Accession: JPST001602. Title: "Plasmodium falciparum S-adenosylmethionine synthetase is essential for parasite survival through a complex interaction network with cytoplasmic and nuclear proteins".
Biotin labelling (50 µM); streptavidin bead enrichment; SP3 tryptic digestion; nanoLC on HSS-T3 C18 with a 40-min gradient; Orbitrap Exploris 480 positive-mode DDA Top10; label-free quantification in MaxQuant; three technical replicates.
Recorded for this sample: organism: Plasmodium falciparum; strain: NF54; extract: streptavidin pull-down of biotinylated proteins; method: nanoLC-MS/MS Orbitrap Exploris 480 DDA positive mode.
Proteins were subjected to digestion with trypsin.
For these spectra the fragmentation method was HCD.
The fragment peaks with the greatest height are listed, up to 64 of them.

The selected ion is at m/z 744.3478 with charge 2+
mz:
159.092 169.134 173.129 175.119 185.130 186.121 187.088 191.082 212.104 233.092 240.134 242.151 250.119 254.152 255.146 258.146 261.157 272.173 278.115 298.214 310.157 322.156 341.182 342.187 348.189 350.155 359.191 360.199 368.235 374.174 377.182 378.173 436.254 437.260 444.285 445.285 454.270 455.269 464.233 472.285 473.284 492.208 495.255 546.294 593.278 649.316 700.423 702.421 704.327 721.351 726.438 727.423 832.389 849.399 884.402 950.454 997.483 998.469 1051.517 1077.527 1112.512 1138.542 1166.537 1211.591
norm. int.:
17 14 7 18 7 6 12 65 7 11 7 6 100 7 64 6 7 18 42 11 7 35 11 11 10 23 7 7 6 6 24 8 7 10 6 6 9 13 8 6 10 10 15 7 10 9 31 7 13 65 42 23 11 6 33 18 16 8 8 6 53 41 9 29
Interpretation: YWSTTQPEFSNK
Confidence: 0.99
Competing matches: none found
Chemical formula: C68H94N16O22
Share of listed intensity explained: 24%
Observed mass: 1486.681 Da
Stretches of unproven order: Y1-W2, P7-E8, N11-K12
Peak annotations: y2 261.157, y3 348.189, y4 495.255, y6 721.351, y7 849.399, y8 950.454, y9 1051.517, y10 1138.542, b2 350.155, y6-NH3 704.327, y7-NH3 832.389, a2 322.156, int(PEF) 374.174, immonium W 159.092